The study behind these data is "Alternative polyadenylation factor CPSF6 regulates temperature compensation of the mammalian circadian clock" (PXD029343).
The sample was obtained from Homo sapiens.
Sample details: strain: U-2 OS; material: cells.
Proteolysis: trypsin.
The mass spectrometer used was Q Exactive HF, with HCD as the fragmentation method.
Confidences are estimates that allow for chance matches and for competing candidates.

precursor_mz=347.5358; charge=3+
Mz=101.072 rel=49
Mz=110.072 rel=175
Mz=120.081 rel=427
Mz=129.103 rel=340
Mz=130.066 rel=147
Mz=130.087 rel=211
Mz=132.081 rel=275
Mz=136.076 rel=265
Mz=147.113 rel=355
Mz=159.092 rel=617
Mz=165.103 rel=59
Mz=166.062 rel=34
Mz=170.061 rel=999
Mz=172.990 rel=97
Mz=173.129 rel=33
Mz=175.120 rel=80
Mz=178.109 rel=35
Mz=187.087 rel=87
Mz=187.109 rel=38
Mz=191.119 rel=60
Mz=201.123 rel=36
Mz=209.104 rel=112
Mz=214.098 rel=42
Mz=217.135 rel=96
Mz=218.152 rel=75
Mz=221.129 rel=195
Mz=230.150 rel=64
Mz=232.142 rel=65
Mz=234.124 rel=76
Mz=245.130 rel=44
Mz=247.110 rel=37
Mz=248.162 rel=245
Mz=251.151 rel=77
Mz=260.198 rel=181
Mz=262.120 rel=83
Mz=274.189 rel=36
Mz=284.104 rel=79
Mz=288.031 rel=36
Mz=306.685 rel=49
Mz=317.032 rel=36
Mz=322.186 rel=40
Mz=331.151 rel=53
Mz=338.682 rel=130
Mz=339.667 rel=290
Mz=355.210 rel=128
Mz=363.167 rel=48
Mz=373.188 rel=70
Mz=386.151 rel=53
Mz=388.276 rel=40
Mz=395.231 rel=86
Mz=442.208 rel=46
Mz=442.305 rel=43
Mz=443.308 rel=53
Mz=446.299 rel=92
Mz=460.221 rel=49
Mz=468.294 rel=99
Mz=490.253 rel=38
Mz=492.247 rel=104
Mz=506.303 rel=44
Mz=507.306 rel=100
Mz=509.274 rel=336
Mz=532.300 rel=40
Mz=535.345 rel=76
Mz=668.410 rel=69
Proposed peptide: PFQSIIHAK
How sure: very high
Mods: none | Elemental formula: C49H77N13O12 | Calculated mass: 1039.5815 Da | Intensity explained: 29% | Bond coverage: 7 of 8 | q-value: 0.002 | Source protein: Mitogen-activated protein kinase 14 (MAPK14, Q16539) | Organism: Homo sapiens | Observed mass: 1039.586 Da
What each peak is:
- 147.113: y1
- 218.152: y2
- 355.210: y3
- 178.109: y3++
- 468.294: y4
- 668.410: y6
- 245.130: b2
- 373.188: b3
- 460.221: b4
- 129.103: y1-H2O
- 130.087: y1-NH3
- 201.123: y2-NH3
- 442.208: b4-H2O
- 217.135: a2
- 322.186: IHA internal
- 363.167: FQS internal
- 101.072: immonium Q
- 110.072: immonium H
- 120.081: immonium F